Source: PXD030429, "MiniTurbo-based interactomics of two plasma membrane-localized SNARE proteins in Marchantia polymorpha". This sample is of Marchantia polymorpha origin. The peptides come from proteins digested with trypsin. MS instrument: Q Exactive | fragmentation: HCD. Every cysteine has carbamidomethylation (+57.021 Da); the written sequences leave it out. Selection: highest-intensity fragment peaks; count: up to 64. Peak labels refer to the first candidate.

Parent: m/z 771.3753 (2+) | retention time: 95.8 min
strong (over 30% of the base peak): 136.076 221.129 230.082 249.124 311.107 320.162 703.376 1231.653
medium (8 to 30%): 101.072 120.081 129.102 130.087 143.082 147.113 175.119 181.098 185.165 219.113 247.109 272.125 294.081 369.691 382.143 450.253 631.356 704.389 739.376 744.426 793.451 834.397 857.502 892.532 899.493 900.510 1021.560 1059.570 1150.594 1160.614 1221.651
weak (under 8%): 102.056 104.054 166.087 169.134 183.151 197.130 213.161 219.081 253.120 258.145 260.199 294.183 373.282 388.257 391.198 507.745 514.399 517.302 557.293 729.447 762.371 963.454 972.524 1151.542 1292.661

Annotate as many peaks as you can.
147.113 (y1), 388.257 (y3), 517.302 (y4), 744.426 (y6), 857.502 (y7), 1059.570 (y9), 1160.614 (y10), 1231.653 (y11), 311.107 (b2), 382.143 (b3), 129.102 (y1-18), 130.087 (y1-17), 258.145 (y2-17), 247.109 (b2-64), 762.371 (prec-18^2), 101.072 (immonium Q), 102.056 (immonium E), 104.054 (immonium M), 136.076 (immonium Y)

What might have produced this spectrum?
- YM(ox)ATSDLLNELQK: 0.90

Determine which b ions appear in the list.
b2 and b3.

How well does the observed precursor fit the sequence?
Expected m/z 771.3794; deviation -5.4 ppm.